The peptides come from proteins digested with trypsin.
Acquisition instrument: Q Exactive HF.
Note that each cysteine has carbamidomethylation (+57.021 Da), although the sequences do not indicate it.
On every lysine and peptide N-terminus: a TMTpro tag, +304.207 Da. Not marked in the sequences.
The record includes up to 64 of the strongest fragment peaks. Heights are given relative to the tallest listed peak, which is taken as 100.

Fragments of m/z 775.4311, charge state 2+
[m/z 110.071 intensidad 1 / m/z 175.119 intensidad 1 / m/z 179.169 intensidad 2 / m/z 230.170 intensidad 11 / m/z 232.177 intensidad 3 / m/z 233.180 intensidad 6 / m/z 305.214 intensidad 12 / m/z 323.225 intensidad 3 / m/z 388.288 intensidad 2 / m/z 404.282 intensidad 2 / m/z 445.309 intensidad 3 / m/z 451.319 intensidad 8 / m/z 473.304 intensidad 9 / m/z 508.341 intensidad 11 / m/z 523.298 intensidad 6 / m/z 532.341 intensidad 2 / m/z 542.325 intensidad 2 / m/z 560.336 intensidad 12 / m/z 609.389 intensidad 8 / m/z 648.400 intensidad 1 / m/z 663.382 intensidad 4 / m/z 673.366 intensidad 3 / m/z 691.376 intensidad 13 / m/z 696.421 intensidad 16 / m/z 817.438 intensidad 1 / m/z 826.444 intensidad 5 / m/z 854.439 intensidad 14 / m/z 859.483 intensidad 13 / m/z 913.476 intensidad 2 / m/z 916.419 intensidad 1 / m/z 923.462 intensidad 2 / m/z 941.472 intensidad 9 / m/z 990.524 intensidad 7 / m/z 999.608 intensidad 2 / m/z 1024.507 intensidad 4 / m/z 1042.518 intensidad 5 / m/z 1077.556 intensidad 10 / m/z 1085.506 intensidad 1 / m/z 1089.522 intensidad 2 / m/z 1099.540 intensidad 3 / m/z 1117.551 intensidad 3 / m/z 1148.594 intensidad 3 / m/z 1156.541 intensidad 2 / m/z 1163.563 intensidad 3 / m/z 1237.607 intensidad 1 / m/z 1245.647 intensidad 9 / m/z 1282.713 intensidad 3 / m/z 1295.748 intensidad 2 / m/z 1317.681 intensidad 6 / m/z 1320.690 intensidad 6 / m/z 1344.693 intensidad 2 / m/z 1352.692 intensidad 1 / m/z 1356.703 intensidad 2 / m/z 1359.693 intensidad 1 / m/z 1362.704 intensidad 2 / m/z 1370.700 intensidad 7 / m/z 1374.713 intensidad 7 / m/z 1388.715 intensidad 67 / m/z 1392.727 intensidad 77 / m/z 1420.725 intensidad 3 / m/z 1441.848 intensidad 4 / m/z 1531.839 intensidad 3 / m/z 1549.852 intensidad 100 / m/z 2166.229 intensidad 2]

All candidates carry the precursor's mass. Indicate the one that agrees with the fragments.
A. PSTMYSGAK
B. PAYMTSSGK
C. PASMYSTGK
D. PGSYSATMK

C, which is PASMYSTGK. A count of matched b and y ions gives 3 for A, 7 for B, 15 for C and 3 for D.

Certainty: firm, 99%
Explained peaks:
y1: 451.319
y2: 508.341
y3: 609.389
y4: 696.421
y5: 859.483
y6: 990.524
y7: 1077.556
y8: 1148.594
b2: 473.304
b3: 560.336
b4: 691.376
b5: 854.439
b6: 941.472
b7: 1042.518
b8: 1099.540
b3-H2O: 542.325
b4-H2O: 673.366
b6-H2O: 923.462
b7-H2O: 1024.507
a2: 445.309
a3: 532.341
a4: 663.382
a5: 826.444
a6: 913.476
precursor: 1549.852
cleaved tag: 305.214